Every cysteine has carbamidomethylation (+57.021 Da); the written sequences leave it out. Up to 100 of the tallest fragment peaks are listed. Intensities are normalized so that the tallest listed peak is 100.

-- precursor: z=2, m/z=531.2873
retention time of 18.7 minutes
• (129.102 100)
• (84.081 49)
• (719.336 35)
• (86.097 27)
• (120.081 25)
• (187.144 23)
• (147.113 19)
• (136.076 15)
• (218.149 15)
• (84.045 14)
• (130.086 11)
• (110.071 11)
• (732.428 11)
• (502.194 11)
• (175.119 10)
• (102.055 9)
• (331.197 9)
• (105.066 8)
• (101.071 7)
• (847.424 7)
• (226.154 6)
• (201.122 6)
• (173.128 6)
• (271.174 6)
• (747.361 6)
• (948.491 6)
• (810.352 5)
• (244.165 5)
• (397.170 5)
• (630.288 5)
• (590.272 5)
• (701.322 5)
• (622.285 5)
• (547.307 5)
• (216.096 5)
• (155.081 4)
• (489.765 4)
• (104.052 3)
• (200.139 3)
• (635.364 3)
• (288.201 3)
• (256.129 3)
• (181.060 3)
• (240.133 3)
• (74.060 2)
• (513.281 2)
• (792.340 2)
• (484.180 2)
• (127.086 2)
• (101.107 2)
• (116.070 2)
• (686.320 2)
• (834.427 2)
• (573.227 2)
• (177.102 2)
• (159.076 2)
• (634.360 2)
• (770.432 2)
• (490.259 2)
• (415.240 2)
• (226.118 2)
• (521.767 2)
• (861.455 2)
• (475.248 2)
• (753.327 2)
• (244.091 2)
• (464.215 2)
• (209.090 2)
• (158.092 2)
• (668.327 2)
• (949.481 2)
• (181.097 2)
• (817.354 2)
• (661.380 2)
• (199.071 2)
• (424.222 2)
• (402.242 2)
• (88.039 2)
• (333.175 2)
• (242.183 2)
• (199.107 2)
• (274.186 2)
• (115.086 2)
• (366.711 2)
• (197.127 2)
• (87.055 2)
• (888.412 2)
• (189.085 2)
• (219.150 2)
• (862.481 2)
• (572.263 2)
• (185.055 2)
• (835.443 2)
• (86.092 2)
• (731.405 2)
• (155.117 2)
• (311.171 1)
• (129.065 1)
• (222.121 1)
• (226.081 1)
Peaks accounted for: {"147.113": "y1+ +K", "218.149": "y2+ +A", "333.175": "y3+ +D", "464.215": "y4+ +M", "622.285": "y6+ +GT", "719.336": "y7+ +P", "847.424": "y8+ +K", "424.222": "y8++", "129.102": "y1-H2O+", "130.086": "y1-NH3+", "200.139": "y2-H2O+", "201.122": "y2-NH3+", "701.322": "y7-H2O+", "197.127": "b2-H2O+", "74.060": "a1+", "187.144": "a2+", "256.129": "internal PGT", "502.194": "internal PGTMD", "84.081": "imm(K-NH3)", "86.097": "imm(L/I)", "88.039": "imm(D)", "101.107": "imm(K)", "104.052": "imm(M)"}
Top candidate: TLKPGTMDAK
P(correct): 99%
Other possibilities: none
Error: +1.3 ppm | Bonds covered: 7 of 9 | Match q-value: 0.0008 | Protein match: Tyrosine-protein kinase (MEDL_67357, A0A8S3VDI7) | Protein's organism: Mytilus edulis | Measured neutral mass: 1060.560 Da | Order not shown by the fragments: T1-L2, G5-T6

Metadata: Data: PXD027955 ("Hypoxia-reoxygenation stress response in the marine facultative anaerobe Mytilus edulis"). Sample: Mytilus edulis. Sample conditions: material: digestive gland mitochondria; extract: phosphoprotein enrichment; treatment: hypoxia-reoxygenation (10 min anoxia, 15 min reoxygenation). The proteins were cleaved with trypsin. Instrument = Q Exactive.